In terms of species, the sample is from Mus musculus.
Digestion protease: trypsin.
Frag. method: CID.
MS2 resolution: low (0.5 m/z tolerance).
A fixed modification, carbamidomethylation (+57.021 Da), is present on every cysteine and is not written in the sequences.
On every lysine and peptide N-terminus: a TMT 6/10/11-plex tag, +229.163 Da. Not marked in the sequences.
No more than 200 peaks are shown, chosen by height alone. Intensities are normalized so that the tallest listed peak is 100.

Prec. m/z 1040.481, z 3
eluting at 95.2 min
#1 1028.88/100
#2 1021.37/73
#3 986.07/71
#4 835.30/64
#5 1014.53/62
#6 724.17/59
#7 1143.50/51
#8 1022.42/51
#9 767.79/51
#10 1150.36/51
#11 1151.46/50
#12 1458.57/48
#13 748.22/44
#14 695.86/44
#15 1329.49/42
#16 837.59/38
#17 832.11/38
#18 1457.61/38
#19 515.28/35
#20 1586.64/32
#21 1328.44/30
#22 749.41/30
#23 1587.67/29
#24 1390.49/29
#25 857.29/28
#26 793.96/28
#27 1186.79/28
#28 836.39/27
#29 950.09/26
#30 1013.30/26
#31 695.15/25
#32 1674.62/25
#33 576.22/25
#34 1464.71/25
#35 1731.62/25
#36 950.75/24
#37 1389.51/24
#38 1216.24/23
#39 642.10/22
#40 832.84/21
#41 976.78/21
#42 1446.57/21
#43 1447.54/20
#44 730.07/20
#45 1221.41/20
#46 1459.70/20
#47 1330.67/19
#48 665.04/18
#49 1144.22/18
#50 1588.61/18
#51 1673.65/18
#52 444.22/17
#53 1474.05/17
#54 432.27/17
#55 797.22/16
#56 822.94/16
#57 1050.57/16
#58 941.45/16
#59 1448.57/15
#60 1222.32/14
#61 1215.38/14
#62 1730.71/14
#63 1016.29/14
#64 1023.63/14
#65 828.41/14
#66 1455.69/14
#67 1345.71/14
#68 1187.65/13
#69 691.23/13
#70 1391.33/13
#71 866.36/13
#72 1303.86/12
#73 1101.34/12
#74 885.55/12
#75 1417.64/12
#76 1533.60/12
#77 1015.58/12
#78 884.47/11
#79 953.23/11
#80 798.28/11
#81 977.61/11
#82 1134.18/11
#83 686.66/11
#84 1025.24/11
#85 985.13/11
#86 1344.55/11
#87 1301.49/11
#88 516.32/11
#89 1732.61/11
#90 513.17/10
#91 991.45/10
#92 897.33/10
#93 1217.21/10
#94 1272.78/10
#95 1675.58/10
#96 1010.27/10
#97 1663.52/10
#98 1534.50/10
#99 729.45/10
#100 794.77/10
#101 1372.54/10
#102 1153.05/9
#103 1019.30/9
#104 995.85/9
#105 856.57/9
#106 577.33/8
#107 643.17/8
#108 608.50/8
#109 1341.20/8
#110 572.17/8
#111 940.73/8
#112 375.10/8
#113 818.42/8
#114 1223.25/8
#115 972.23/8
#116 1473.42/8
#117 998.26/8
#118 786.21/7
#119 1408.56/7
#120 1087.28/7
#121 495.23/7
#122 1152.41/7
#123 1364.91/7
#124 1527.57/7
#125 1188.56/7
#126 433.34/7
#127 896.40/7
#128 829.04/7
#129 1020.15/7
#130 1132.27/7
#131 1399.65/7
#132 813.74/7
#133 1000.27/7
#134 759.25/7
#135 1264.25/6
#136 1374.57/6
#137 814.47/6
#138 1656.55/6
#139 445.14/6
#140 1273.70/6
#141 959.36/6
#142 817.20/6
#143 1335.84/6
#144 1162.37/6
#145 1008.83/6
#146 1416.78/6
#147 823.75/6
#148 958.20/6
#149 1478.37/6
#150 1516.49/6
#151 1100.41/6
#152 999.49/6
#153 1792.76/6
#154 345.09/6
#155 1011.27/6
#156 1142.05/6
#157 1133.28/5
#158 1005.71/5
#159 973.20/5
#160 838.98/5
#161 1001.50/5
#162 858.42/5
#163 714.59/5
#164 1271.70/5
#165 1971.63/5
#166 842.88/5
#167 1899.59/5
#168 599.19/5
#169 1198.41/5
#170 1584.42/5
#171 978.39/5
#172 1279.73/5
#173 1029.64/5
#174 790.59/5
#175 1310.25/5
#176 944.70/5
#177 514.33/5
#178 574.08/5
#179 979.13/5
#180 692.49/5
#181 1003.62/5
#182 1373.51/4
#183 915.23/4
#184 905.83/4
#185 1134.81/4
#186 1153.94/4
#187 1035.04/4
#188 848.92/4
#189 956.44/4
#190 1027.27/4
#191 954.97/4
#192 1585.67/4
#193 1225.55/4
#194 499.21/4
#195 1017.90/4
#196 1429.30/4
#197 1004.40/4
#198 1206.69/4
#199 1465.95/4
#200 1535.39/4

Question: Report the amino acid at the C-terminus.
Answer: R, arginine.

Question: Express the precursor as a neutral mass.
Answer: That works out to 3118.421 Da: (m/z − 1.00728) × 3.

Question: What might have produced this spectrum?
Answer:
#1 DVAGPQSESDLEESGPAAEWSGDGSGSLR | 0.99

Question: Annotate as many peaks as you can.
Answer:
345.09,b1
432.27,y4
444.22,b2
445.14,b2 isotope
515.28,b3
516.32,b3 isotope
572.17,b4
576.22,y6
577.33,y6 isotope
691.23,y7
695.15,y14 2+
724.17,y15 2+
748.22,y8
767.79,y16 2+
822.94,y17-H2O 2+
828.41,b14-H2O 2+
832.11,y17 2+
835.30,y9
836.39,y9 isotope
837.59,b14 2+
866.36,b7-H2O or b15 2+
884.47,b7
896.40,y18 2+
950.09,b17 2+
1010.27,y20 2+
1021.37,y10
1022.42,y10 isotope
1100.41,b9
1134.18,b20-H2O 2+
1143.50,b20 2+
1150.36,y11
1186.79,b21 2+
1215.38,b10 or b22 2+
1221.41,y12
1222.32,y12 isotope
1272.78,b23 2+
1301.49,b24 2+
1328.44,b11
1329.49,y27-H2O 2+
1344.55,b25 2+
1389.51,y14
1446.57,y15
1447.54,y15 isotope
1457.61,b12
1533.60,y16
1534.50,y16 isotope
1586.64,b13
1587.67,b13 isotope
1673.65,b14
1730.71,b15

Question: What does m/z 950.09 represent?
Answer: The ion b17 2+ accounts for m/z 950.09: the first 17 residues (DVAGPQSESDLEESGPA), charge 2+.

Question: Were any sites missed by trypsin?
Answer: Missed cleavages: none.